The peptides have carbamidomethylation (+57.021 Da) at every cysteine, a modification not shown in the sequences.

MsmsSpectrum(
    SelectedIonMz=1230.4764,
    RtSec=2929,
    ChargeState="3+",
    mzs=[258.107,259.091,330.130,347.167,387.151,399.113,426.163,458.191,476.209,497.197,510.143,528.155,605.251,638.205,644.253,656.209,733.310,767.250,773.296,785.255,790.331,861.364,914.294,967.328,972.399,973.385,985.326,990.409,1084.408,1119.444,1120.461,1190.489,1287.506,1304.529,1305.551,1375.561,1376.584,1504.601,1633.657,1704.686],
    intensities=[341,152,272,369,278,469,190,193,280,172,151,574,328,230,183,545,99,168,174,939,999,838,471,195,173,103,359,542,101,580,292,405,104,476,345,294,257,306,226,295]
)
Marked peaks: y3 = 347.17 | y4 = 476.21 | y5 = 605.25 | y6 = 733.31 | y7 = 790.33 | y8 = 861.36 | y9 = 990.41 | y10 = 1119.44 | y11 = 1190.49 | y12 = 1304.53 | y13 = 1375.56 | y14 = 1504.60 | y15 = 1633.66 | y16 = 1704.69 | b4 = 399.11 | b5 = 528.16 | b6 = 656.21 | b7 = 785.26 | b8 = 914.29 | b9 = 985.33 | b10 = 1084.41 | y4-H2O = 458.19 | y7-NH3 = 773.30 | y7-NH3(2+) = 387.15 | y9-H2O = 972.40 | y9-NH3 = 973.39 | y12-NH3 = 1287.51 | y12-NH3(2+) = 644.25 | b5-H2O = 510.14 | b6-H2O = 638.21 | b7-H2O = 767.25 | b9-H2O = 967.33 | internal EQ = 258.11 | internal EE = 259.09 | internal EEA = 330.13
Likeliest peptide: [Gln->pyro-Glu]-QDGDEQEEAVEEEAGGEAEAEEANAEEAGQEEDGR
Conf.: 0.99
Alternatives: none
Mods: cyclisation to pyroglutamate on the N-terminus
Formula: C143H213N41O74
Calculated monoisotopic mass: 3688.4164 Da
Precursor mass error: -2.5 ppm
Bonds covered: 21 of 34
Protein: Troponin T, cardiac muscle (Tnnt2, H8WGD3)

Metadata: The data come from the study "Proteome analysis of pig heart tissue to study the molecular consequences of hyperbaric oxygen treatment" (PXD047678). Sample from Sus scrofa domesticus. The sample: material: heart tissue (left ventricle); treatment: control (normobaric ventilation); extract: Triton X-100 soluble supernatant. Proteins were subjected to digestion with trypsin. The peptide ions were fragmented by HCD; the mass spectrometer was Q Exactive.